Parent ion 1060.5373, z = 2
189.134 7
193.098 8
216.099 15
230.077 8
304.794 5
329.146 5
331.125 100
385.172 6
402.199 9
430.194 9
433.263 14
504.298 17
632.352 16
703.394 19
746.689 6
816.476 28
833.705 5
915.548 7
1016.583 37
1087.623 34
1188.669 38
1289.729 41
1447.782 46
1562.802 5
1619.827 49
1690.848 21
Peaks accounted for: 189.134 (y1 +R[+14.0157]), 433.263 (y3 +MI), 504.298 (y4 +A), 632.352 (y5 +Q), 703.394 (y6 +A), 816.476 (y7 +L), 915.548 (y8 +V), 1016.583 (y9 +T), 1087.623 (y10 +A), 1188.669 (y11 +T), 1289.729 (y12 +T), 1447.782 (y14 +GT), 1562.802 (y15 +D), 1619.827 (y16 +G), 1690.848 (y17 +A), 216.099 (b2 +TN), 331.125 (b3 +D), 430.194 (b4 +V), 402.199 (a4), 230.077 (int. ND), 329.146 (int. NDV)
Putative peptide: TNDVAGDGTTTATVLAQAMIR[+14.0157]
Probability: 90%
Close rivals: -
PTMs: methylation on R21 | Formula: C87H150N26O33S | Calculated monoisotopic mass: 2119.0579 Da | Error: +1.0 ppm | Protein match: Chaperonin GroEL (groEL, P28598) | Neutral mass: 2119.060 Da

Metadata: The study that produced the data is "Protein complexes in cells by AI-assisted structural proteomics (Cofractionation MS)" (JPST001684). Taxon: Bacillus subtilis subsp. subtilis str. 168. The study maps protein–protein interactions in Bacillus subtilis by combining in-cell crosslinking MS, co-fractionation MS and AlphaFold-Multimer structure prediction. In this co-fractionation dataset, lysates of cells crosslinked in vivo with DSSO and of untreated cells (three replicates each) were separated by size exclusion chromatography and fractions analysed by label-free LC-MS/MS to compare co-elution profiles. The sample: strain: 168. Proteolytic enzyme: trypsin. Run on Q Exactive.